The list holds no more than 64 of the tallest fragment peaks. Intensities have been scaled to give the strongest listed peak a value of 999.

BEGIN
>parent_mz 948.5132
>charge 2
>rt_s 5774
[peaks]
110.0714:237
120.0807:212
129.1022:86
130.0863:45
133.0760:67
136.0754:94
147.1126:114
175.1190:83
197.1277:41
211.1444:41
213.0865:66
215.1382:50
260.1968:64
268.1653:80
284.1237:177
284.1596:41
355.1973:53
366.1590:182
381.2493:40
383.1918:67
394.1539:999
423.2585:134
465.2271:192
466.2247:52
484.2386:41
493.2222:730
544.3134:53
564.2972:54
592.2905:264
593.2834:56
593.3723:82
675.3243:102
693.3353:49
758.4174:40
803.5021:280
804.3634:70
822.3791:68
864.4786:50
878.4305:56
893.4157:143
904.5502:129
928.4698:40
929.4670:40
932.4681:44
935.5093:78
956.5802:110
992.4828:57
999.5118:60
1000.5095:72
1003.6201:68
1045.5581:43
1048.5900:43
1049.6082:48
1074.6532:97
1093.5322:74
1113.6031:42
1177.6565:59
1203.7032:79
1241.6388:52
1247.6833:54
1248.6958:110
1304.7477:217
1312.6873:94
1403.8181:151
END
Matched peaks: 147.1126 y1 +K, 260.1968 y2 +L, 423.2585 y3 +Y, 593.3723 y5 +GI, 803.5021 y7 +PL, 904.5502 y8 +T, 1003.6201 y9 +V, 1074.6532 y10 +A, 1203.7032 y11 +E, 1304.7477 y12 +T, 1403.8181 y13 +V, 394.1539 b3 +C[+39.9949]LH, 493.2222 b4 +V, 592.2905 b5 +V, 693.3353 b6 +T, 822.3791 b7 +E, 893.4157 b8 +A, 992.4828 b9 +V, 1093.5322 b10 +T, 129.1022 y1-H2O, 130.0863 y1-NH3, 675.3243 b6-H2O, 804.3634 b7-H2O, 366.1590 a3, 465.2271 a4, 564.2972 a5, 211.1444 int. PL, 268.1653 int. PLG, 381.2493 int. PLGI, 544.3134 int. PLGIY, 110.0714 H immonium, 136.0754 Y immonium
What it could be:
#1 C[+39.9949]LHVVTEAVTPLGIYLK, probability 0.70
Neutral mass: 1895.012 Da

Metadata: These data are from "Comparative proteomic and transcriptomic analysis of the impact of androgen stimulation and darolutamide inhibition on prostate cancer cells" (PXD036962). Species of origin: Homo sapiens. The sample: strain: VCaP; material: prostate cancer cell line. The protein sample was treated with trypsin for digestion. Mass spectrometer: Q Exactive Plus. Fragmentation method: HCD.